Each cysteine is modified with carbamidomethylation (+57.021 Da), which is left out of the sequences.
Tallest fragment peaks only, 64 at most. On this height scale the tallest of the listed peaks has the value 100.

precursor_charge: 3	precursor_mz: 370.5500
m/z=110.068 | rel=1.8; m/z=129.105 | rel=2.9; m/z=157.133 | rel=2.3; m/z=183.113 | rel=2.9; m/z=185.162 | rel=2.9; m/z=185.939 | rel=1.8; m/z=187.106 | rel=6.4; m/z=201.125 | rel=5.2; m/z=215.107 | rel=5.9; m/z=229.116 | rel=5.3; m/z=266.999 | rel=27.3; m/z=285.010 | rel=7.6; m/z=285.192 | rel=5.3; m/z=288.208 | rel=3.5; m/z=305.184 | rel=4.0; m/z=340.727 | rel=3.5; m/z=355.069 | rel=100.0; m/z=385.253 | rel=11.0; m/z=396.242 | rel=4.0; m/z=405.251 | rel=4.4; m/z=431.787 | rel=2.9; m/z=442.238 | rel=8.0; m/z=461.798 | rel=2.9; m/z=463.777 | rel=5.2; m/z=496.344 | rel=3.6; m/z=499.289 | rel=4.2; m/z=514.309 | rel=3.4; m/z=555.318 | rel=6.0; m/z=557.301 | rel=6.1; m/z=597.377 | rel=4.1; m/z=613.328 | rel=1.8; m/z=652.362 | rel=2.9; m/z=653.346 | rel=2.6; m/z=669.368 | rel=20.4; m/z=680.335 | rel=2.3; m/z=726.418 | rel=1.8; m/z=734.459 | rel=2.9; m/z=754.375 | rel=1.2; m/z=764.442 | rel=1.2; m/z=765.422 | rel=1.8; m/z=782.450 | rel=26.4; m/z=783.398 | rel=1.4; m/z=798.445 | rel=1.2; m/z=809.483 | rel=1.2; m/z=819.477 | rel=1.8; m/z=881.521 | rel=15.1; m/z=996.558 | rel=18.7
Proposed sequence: LDVINLHGTK
Estimated probability: 99%
Calculated mass: 1108.6241 Da | Intensity explained: 31% | Bond coverage: 7 of 9 | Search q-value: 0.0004 | Precursor neutral mass: 1108.628 Da
Annotation: a2 = 201.125 | b2 = 229.116 | y3 = 305.184 | y4 = 442.238 | b5 = 555.318 | y6 = 669.368 | y7-H2O = 764.442 | y7-NH3 = 765.422 | y7 = 782.450 | y8 = 881.521 | y9 = 996.558

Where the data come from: The origin of the sample is Sus scrofa domesticus. Experimental condition: material: spermatozoa. Cleavage enzyme: trypsin. Acquired on TripleTOF 5600.